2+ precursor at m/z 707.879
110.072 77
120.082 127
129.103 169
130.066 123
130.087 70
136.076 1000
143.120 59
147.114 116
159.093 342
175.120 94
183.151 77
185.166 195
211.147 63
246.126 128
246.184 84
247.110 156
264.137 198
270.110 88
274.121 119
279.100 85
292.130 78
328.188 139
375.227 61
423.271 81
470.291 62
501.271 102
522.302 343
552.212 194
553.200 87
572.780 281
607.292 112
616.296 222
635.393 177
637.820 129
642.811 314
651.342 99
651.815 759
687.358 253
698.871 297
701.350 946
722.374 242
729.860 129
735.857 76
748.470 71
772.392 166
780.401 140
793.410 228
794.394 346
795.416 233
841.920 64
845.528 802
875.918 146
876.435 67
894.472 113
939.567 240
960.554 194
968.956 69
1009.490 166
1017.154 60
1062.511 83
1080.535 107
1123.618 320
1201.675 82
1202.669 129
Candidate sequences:
1. QYYDPLISFLR (high)
Mods: none | Elemental formula: C68H99N15O18 | Calculated monoisotopic mass: 1413.7293 Da | Cleavages seen: 7 of 10 | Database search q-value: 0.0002 | Protein: AAA-ATPase-like protein (DEACI_1869, A0A8S0XBG6) | Order not shown by the fragments: Q1-Y2, S8-L10
Labelled peaks: 120.082 is imm. F, 136.076 is imm. Y, 175.120 is y1, 264.137 is a2, 274.121 is b2-H2O, 292.130 is b2, 423.271 is y7++, 522.302 is y4, 552.212 is b4-H2O, 553.200 is b4-NH3, 635.393 is y5, 698.871 is precursor-H2O++, 748.470 is y6, 845.528 is y7, 960.554 is y8, 1123.618 is y9
Looks chimeric with: AGGRIPENPHDSAVWYADTAAEFEVK (4+, m/z 708.35): 147.114 is y1, 246.184 is y2, 375.227 is y3, 651.342 is y5, 722.374 is y6, 793.410 is y7, 795.416 is b8, 1009.490 is y9

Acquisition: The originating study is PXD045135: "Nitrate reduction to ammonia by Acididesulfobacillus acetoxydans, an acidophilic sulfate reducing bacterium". Taxonomy: Acididesulfobacillus acetoxydans. Sample details: strain: DSM 29876; material: cells; medium: anoxic basal medium with glycerol and yeast extract; time: mid-exponential phase; treatment: nitrate as electron acceptor (20 mM nitrate). Protein digestion was performed with trypsin. The instrument was Orbitrap Exploris 480, and the fragmentation method was HCD.